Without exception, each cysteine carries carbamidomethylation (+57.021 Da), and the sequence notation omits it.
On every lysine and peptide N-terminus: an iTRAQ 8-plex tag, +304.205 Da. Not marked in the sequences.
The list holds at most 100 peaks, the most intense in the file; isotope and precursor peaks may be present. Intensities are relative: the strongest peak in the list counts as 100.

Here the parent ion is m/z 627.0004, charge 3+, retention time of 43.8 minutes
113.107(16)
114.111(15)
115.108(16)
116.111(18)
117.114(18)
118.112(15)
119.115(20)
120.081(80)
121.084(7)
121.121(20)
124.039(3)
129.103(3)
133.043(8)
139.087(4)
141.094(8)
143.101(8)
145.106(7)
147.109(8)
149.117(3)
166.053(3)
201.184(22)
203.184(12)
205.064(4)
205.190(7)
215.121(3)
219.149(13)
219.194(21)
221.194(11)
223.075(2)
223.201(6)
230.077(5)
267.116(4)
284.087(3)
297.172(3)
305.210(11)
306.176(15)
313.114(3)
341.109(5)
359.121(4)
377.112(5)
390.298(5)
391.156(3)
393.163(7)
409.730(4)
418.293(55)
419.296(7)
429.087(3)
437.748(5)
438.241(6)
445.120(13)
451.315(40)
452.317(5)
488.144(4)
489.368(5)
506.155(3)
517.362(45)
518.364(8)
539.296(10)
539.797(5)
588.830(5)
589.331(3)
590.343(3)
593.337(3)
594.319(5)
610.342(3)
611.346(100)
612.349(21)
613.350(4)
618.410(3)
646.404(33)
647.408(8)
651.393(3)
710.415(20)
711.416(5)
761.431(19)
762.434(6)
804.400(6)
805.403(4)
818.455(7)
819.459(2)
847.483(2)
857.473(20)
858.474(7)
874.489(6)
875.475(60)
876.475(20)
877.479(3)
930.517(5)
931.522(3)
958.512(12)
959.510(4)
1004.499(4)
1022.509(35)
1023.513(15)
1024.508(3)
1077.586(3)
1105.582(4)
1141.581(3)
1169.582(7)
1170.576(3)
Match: LVEN[Deamidated]GGM[Oxidation]FVCK
Reliability: 0.99
Chemical formula: C68[13C]14H135N19[15N]2O24S2 | Precursor mass error: -2.5 ppm | Intensity explained: 69% | Cleavages seen: 10 of 10 | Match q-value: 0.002 | Source protein: Transcription elongation factor SPT5 (Supt5h, A0A8I5ZR84) | Location: 628-638 | Order not fixed by the main ion series: none
Peaks accounted for: 113.107 [tag reporter] | 114.111 [tag reporter] | 115.108 [tag reporter] | 116.111 [tag reporter] | 117.114 [tag reporter] | 118.112 [tag reporter] | 119.115 [tag reporter] | 121.121 [tag reporter] | 133.043 [C(cam) immonium] | 205.064 [internal-GM[Oxidation]] | 230.077 [internal-N[Deamidated]GG] | 305.210 [intact tag] | 306.176 [y2(2+)] | 359.121 [internal-EN[Deamidated]GG] | 377.112 [internal-N[Deamidated]GGM[Oxidation]] | 390.298 [a1] | 418.293 [b1] | 419.296 [b1+i] | 451.315 [y1] | 452.317 [y1+i] | 489.368 [a2] | 517.362 [b2] | 518.364 [b2+i] | 593.337 [y2-H2O] | 594.319 [y2-NH3] | 611.346 [y2] | 612.349 [y2+i] | 613.350 [y2+2i] | 618.410 [a3] | 646.404 [b3] | 647.408 [b3+i] | 710.415 [y3] | 711.416 [y3+i] | 761.431 [b4] | 762.434 [b4+i] | 818.455 [b5] | 819.459 [b5+i] | 847.483 [a6] | 857.473 [y4] | 858.474 [y4+i] | 875.475 [b6] | 876.475 [b6+i] | 877.479 [b6+2i] | 958.512 [b7-CH4SO] | 959.510 [b7-CH4SO+i] | 1022.509 [b7] | 1023.513 [b7+i] | 1024.508 [b7+2i] | 1105.582 [b8-CH4SO] | 1141.581 [a8] | 1169.582 [b8] | 1170.576 [b8+i]

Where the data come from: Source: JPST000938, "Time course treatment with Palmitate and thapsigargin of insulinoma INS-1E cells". Sampled organism(s): Rattus rattus. Sample details: material: INS-1E insulinoma cells; strain: INS-1E. Cleavage enzyme: trypsin. Spectra were recorded on LTQ Orbitrap Velos using HCD fragmentation.